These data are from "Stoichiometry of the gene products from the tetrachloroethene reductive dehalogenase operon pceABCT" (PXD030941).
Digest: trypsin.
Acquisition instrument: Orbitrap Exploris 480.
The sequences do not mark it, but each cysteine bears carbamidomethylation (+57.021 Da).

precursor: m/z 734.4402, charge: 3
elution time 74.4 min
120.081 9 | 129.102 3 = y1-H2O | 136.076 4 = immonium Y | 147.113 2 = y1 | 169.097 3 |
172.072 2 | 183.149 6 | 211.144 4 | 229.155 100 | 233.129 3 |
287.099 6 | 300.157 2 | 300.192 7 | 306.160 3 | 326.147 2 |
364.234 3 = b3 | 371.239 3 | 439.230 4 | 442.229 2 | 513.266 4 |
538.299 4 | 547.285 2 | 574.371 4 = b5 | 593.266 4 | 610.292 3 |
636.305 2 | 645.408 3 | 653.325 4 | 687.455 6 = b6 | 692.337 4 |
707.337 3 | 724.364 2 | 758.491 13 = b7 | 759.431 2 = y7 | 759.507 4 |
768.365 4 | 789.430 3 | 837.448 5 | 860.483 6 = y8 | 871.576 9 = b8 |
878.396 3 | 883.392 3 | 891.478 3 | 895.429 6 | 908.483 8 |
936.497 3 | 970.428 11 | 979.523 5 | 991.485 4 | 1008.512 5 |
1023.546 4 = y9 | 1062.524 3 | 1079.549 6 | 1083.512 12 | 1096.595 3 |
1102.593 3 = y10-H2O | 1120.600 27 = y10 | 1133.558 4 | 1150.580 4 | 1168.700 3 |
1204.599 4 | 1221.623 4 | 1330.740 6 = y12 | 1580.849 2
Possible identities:
#1 HIIPILALPLPYTGVQNTIK (confidence 99%)
PTMs: none
Error: +0.2 ppm
Bond coverage: 10 of 19
Termini: one end was not made by the enzyme
Order taken from the database: H1-I3, P4-I5, P9-L10, G14-I19